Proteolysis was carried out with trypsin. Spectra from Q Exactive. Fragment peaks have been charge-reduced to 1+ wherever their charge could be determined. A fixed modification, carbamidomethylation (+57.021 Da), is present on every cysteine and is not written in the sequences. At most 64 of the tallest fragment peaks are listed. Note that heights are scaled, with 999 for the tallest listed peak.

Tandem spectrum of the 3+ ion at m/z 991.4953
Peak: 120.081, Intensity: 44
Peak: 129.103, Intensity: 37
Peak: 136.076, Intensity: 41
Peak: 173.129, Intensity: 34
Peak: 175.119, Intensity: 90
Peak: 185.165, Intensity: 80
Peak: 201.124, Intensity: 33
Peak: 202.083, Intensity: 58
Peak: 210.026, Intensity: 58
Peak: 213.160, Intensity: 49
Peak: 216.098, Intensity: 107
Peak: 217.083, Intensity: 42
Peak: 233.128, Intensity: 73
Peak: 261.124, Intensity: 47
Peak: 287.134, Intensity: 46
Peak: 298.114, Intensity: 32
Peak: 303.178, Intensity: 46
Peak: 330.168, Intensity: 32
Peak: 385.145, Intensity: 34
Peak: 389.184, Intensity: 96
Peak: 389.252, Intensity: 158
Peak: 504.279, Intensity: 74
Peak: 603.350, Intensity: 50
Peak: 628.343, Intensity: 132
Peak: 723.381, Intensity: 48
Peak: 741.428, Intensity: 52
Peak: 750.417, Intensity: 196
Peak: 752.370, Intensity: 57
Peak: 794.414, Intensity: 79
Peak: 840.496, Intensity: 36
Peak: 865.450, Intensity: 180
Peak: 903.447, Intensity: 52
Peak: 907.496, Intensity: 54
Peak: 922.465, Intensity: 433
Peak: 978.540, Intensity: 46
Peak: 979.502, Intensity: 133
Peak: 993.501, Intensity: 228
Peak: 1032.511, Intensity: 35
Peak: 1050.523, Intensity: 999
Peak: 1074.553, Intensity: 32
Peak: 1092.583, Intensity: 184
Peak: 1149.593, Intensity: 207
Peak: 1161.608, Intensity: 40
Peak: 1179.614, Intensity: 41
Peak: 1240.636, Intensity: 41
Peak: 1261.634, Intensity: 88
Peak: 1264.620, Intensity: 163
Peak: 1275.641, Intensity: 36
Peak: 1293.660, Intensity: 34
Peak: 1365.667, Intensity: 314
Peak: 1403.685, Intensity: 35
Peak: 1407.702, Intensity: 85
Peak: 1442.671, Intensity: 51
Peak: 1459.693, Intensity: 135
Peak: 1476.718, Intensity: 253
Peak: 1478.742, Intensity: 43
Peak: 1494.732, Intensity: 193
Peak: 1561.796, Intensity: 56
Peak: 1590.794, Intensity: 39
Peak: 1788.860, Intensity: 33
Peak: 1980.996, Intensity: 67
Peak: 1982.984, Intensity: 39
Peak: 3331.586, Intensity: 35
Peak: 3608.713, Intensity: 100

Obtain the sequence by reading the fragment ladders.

The 3+ precursor ion, m/z 991.4953, has neutral mass 2971.464 Da.

y ions: C-terminus first, starting mass water plus a proton (19.018):
y1 175.119: +156.101 = R
y3 389.252: +214.133 = a gap consistent with L/I + T
y4 504.279: +115.027 = D
y5 603.350: +99.071 = V
y6 750.417: +147.067 = F
y8 922.465: +172.048 = a gap consistent with D + G
y9 993.501: +71.036 = A
y10 1050.523: +57.022 = G
y11 1149.593: +99.070 = V
y12 1264.620: +115.027 = D
y13 1365.667: +101.047 = T
y14 1478.742: +113.075 = L/I
End of the y ladder to MH+: 1493.73 = an unread stretch

The b series goes from the N-terminus, and its starting value is a proton (1.007):
b2 216.098: +215.091 = a gap consistent with N + T, or Q + S
b3 287.134: +71.036 = A
b? 752.370: +465.236 = an unread stretch
b? 865.450: +113.080 = L/I
b? 979.502: +114.052 = N
b? 1092.583: +113.081 = L/I
b? 1179.614: +87.031 = S
b? 1293.660: +114.046 = N
b? 1407.702: +114.042 = N
b? 1494.732: +87.030 = S

Combined: <gap 215.091>A<gap 465.236>LNLSNNSLTDVGA<gap 172.048>FVD<gap 214.133>R. These steps give only the mass of each gap. Read L as L or I.

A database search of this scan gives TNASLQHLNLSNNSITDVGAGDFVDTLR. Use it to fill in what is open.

215.091 = TN (calculated 215.091)
465.236 = SLQH (calculated 465.234)
172.048 = GD (calculated 172.048)
214.133 = TL (calculated 214.132)
Peptide mass: 2971.464 Da (calculated).

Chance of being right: 0.99
Explained peaks: 120.081: Imm-F, 173.129: int. SL-CO, 175.119: y(1), 201.124: int. SL, 202.083: int. SN, 216.098: b(2), 217.083: int. TD, 287.134: b(3), 330.168: int. ITD, 389.252: y(3), 504.279: y(4), 603.350: y(5), 750.417: y(6), 752.370: b(7), 865.450: b(8), 903.447: b(17)-H2O++, 922.465: y(8), 979.502: b(9), 993.501: y(9), 1032.511: y(10)-H2O, 1050.523: y(10), 1092.583: b(10), 1149.593: y(11), 1161.608: b(11)-H2O, 1179.614: b(11), 1264.620: y(12), 1275.641: b(12)-H2O, 1293.660: b(12), 1365.667: y(13), 1407.702: b(13), 1476.718: b(14)-H2O, 1478.742: y(14), 1494.732: b(14), 1590.794: b(15)-NH3